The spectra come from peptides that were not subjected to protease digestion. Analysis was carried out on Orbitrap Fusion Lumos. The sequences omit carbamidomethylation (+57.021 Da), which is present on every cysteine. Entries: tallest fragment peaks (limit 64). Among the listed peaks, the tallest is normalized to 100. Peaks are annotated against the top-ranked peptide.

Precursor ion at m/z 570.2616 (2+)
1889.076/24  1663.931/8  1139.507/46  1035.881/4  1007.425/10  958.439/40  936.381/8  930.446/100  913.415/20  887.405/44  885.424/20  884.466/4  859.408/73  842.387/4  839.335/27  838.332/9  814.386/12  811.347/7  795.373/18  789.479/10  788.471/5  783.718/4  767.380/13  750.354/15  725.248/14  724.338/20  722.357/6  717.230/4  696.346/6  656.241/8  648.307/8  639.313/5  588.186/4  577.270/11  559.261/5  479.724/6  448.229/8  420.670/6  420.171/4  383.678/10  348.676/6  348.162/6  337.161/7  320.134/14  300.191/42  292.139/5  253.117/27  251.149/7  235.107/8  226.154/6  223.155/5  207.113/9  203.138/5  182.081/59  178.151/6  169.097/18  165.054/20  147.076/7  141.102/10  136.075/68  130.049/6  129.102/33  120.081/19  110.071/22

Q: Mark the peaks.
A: 182.081 -> y1, 253.117 -> y2, 320.134 -> b3, 448.229 -> b4, 577.270 -> b5, 724.338 -> b6, 887.405 -> b7, 958.439 -> b8, 479.724 -> b8^2, 235.107 -> y2-H2O, 559.261 -> b5-H2O, 292.139 -> a3, 696.346 -> a6, 859.408 -> a7, 930.446 -> a8, 1139.507 -> prec, 110.071 -> H immonium, 120.081 -> F immonium, 136.075 -> Y immonium

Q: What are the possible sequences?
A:
- [-17.0265]-QAHKEFYAY 0.99

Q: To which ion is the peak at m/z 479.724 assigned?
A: The peak at m/z 479.724 comes from b8^2, that is, the first 8 residues (QAHKEFYA), charge 2+.